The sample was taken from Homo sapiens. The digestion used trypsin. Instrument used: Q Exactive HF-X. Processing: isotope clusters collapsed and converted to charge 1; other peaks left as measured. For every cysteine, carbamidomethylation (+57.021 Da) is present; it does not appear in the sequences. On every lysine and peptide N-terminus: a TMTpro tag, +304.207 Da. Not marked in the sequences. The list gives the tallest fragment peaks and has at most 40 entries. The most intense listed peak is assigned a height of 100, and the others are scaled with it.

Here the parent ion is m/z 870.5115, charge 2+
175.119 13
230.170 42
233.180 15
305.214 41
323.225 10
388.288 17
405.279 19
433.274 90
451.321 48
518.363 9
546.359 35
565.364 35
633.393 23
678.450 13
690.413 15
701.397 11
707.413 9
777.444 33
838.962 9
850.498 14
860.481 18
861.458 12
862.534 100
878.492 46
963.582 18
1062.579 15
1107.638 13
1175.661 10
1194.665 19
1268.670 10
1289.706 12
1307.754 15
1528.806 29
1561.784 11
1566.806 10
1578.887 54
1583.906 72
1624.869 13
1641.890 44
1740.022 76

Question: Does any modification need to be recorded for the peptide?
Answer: No, none to report.

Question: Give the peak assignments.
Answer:
mz,ion
451.321,y1
565.364,y2
678.450,y3
862.534,y5
963.582,y6
1107.638,y8
1194.665,y9
1307.754,y10
433.274,b1
546.359,b2
633.393,b3
690.413,b4
777.444,b5
878.492,b6
1062.579,b8
1175.661,b9
1289.706,b10
860.481,b6-H2O
861.458,b6-NH3
405.279,a1
518.363,a2
850.498,a6
1740.022,prec
305.214,cleaved tag

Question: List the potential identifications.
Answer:
- QLSGSTPSLNK | near certain

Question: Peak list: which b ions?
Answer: b1, b2, b3, b4, b5, b6, b8, b9 and b10.